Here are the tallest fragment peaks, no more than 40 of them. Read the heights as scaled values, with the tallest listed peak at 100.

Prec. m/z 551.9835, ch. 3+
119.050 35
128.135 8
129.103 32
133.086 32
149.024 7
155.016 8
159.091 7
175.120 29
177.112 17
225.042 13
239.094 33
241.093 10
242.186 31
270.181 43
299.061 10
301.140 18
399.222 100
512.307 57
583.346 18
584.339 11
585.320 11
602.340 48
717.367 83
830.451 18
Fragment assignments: 175.120 -> y1 +R, 602.340 -> y4 +QIW, 717.367 -> y5 +D, 830.451 -> y6 +L, 270.181 -> b2 +[+57.0215]-VL, 399.222 -> b3 +E, 512.307 -> b4 +L, 583.346 -> b5 +A, 585.320 -> y4-NH3, 129.103 -> a1, 242.186 -> a2, 159.091 -> W immonium
Match: [+57.0215]-VLELAQLLDQIWR
Reliability: 75%
Neutral mass: 1652.929 Da

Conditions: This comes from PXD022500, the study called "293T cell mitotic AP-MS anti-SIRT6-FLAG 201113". The sample under study is from Homo sapiens. Conditions of this sample: strain: HEK293T; material: cells; treatment: paclitaxel (mitotic arrest); time: mitosis; medium: DMEM with 10% fetal bovine serum; extract: anti-FLAG immunoprecipitation, in-gel digest. The proteins underwent trypsin digestion. Fragmentation by HCD; spectra measured on Q Exactive HF.